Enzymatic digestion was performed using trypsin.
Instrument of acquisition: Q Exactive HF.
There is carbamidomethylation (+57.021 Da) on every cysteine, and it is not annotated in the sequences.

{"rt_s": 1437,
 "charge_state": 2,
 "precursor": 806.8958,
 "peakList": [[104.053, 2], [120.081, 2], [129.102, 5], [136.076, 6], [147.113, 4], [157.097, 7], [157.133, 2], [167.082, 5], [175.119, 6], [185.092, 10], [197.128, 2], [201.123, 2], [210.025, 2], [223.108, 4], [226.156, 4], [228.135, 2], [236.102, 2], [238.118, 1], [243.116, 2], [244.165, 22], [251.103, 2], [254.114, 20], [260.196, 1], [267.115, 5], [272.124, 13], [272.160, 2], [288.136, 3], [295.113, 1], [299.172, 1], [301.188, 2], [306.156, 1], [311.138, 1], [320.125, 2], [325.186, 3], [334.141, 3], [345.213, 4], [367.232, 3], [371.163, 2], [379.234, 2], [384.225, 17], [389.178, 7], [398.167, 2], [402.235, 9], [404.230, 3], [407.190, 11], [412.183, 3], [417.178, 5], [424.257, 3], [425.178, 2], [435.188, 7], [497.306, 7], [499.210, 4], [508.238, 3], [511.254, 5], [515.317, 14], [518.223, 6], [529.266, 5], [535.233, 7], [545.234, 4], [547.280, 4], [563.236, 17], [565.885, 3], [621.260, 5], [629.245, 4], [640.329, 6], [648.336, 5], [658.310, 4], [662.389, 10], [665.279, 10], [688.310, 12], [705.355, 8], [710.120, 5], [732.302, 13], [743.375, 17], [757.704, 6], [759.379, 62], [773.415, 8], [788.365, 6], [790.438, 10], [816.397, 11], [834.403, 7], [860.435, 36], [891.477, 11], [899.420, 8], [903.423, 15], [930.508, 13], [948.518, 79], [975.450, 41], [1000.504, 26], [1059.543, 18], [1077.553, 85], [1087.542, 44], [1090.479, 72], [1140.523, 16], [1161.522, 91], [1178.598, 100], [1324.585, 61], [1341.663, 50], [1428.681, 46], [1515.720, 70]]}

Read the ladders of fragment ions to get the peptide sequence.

With m/z 806.8958 and charge 2+, the precursor has a neutral mass of 1611.777 Da.

Beginning at water plus a proton (19.018), read the y ions from the C-terminus:
y1 147.113: +128.095 = K
y2 244.165: +97.052 = P
y3 345.213: +101.048 = T
y4 402.235: +57.022 = G
y5 515.317: +113.082 = L/I
y6 662.389: +147.072 = F
y7 790.438: +128.049 = Q
y8 891.477: +101.039 = T
y9 948.518: +57.041 = G
y10 1077.553: +129.035 = E
y11 1178.598: +101.045 = T
y12 1341.663: +163.065 = Y
y13 1428.681: +87.018 = S
y14 1515.720: +87.039 = S
From the last y ion to the whole peptide (MH+): 97.06 = P

b series | from N-terminus | start H+ (1.007):
b2 185.092: +184.085 = a gap consistent with P + S
b3 272.124: +87.032 = S
b4 435.188: +163.064 = Y
b6 665.279: +230.091 = a gap consistent with E + T, or M + V

Peptide: PSSYTEGTQFLGTPK | calculated mass: 1611.778 Da. The steps do not tell L from I, so the letters chosen there are not shown by the ladders.

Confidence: 99%
Ion assignments:
1178.598 y11
1077.553 y10
948.518 y9
1515.720 y14
1341.663 y12
1428.681 y13
244.165 y2
254.114 b3-H2O
1059.543 y10-H2O
384.225 y4-H2O
515.317 y5
272.124 b3
930.508 y9-H2O
891.477 y8
407.190 a4
790.438 y7
185.092 b2
662.389 y6
665.279 b6
402.235 y4
773.415 y7-NH3
435.188 b4
497.306 y5-H2O
157.097 a2
136.076 immonium Y
518.223 b5-H2O
417.178 b4-H2O
167.082 b2-H2O
129.102 y1-H2O
223.108 internal SY-CO
147.113 y1
226.156 y2-H2O
345.213 y3
272.160 internal LGT
251.103 internal SY
120.081 immonium F